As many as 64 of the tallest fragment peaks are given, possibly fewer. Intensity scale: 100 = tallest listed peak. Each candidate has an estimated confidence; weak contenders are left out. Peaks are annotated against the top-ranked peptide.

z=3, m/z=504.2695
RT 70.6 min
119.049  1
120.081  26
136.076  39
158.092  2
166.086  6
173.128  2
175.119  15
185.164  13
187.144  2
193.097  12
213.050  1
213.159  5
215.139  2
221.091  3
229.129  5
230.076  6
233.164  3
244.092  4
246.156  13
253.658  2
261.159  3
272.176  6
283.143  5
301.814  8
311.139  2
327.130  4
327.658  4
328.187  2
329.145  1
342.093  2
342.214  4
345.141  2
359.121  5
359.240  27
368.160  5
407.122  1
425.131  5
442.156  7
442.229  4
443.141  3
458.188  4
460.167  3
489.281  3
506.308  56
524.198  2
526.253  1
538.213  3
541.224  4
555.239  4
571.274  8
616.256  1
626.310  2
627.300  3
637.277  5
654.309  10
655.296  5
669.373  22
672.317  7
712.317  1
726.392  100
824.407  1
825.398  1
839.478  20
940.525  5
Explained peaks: 175.119 y1 | 246.156 y2 | 359.240 y3 | 506.308 y4 | 253.658 y4²⁺ | 669.373 y5 | 726.392 y6 | 839.478 y7 | 940.525 y8 | 213.159 b2 | 328.187 b3 | 442.229 b4 | 571.274 b5 | 672.317 b6 | 158.092 y1-NH3 | 229.129 y2-NH3 | 342.214 y3-NH3 | 489.281 y4-NH3 | 654.309 b6-H2O | 655.296 b6-NH3 | 824.407 b8-H2O | 825.398 b8-NH3 | 185.164 a2 | 187.144 int. TL-CO | 193.097 int. GY-CO | 215.139 int. TL | 221.091 int. GY | 230.076 int. DN | 233.164 int. FL-CO | 244.092 int. NE | 261.159 int. FL | 283.143 int. YF-CO | 311.139 int. YF | 327.130 int. NET-H2O | 329.145 int. VDN | 345.141 int. NET | 359.121 int. DNE | 368.160 int. GYF | 458.188 int. VDNE | 460.167 int. DNET | 120.081 imm(F) | 136.076 imm(Y)
Best match: IVDNETLGYFLAR (confidence 0.99)
Mods: none
Molecular formula: C69H107N17O21
Theoretical neutral mass: 1509.7827 Da
Backbone bonds with an ion: 11 of 12
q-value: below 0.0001
Neutral mass: 1509.787 Da
Stretches of unproven order: I1-V2

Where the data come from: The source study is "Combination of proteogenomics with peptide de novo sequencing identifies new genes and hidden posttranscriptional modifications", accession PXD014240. The sample was taken from Sordaria macrospora. Digestion of the proteins employed trypsin.